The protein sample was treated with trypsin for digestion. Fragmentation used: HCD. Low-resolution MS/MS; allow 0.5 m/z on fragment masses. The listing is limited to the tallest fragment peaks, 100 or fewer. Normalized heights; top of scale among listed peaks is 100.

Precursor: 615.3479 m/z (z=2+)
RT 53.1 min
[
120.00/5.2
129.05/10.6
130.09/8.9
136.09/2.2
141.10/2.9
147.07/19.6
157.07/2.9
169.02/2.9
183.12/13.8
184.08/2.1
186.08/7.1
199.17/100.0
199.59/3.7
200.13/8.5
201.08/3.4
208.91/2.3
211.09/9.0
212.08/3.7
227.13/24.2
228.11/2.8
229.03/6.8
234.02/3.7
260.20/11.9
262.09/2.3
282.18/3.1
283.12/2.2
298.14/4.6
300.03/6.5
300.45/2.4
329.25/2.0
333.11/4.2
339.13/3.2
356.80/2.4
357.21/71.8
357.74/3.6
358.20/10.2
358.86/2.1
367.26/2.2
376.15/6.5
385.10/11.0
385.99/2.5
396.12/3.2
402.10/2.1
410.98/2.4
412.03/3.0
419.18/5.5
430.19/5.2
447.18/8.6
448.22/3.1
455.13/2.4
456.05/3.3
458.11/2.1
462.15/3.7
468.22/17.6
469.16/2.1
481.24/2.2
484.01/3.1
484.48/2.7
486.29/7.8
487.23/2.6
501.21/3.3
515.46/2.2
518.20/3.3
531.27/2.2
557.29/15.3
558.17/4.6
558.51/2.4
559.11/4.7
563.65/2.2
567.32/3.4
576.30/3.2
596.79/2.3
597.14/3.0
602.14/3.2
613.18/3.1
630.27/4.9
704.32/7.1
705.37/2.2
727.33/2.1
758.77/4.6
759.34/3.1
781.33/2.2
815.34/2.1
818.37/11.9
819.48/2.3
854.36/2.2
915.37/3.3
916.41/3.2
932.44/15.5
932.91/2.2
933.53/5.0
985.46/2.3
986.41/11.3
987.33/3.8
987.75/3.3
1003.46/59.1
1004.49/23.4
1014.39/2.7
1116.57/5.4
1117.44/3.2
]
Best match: LIANNFAEPLK [0.99]
Precursor mass error: -0.3 ppm; Backbone bonds with an ion: 10 of 10; Stretches of unproven order: none
Peak assignments:
| m/z | ion |
|---|---|
| 120.00 | F immonium |
| 129.05 | y1-H2O |
| 147.07 | y1 |
| 199.17 | a2 |
| 227.13 | b2 |
| 260.20 | y2 |
| 298.14 | b3 |
| 357.21 | y3 |
| 468.22 | y4-H2O |
| 486.29 | y4 |
| 487.23 | y4 iso1 |
| 557.29 | y5 |
| 558.17 | y5 iso1 |
| 704.32 | y6 |
| 705.37 | y6 iso1 |
| 727.33 | b7-NH3 |
| 818.37 | y7 |
| 819.48 | y7 iso1 |
| 932.44 | y8 |
| 985.46 | y9-H2O |
| 986.41 | y9-NH3 |
| 987.33 | y9-NH3 iso1 |
| 1003.46 | y9 |
| 1004.49 | y9 iso1 |
| 1116.57 | y10 |
| 1117.44 | y10 iso1 |